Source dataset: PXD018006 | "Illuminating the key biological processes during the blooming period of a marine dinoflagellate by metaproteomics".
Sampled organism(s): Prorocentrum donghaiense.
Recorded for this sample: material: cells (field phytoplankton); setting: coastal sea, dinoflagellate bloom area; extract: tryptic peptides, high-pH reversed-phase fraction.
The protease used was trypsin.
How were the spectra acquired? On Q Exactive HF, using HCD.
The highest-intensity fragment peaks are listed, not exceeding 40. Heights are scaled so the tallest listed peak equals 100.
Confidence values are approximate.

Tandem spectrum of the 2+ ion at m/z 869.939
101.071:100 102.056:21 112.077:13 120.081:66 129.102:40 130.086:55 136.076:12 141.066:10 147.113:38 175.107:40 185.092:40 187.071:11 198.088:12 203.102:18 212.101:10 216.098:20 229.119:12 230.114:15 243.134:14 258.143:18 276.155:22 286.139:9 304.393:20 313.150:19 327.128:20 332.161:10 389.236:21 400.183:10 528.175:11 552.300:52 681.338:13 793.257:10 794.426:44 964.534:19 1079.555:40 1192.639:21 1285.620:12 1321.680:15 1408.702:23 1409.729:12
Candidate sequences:
1. TTQSELDAVLEYLEK (very strong)
Bonds covered: 12 of 14
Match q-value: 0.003
Peptide ends: one end was not made by the enzyme
Stretches of unproven order: A8-V9
Annotation: imm(Q) at 101.07 | imm(E) at 102.06 | y(1)-H2O at 129.10 | y(1)-NH3 at 130.09 | imm(Y) at 136.08 | y(1) at 147.11 | a(2) at 175.11 | b(2)-H2O at 185.09 | int DA at 187.07 | int QS-H2O at 198.09 | b(2) at 203.10 | int TQ-H2O at 212.10 | int QS at 216.10 | int LD at 229.12 | int TQ at 230.11 | int EL at 243.13 | y(2)-H2O at 258.14 | y(2) at 276.16 | int DAV at 286.14 | b(3)-H2O at 313.15 | y(3) at 389.24 | b(4)-H2O at 400.18 | y(4) at 552.30 | y(5) at 681.34 | y(6) at 794.43 | y(8) at 964.53 | y(9) at 1079.56 | y(10) at 1192.64 | y(11) at 1321.68 | y(12) at 1408.70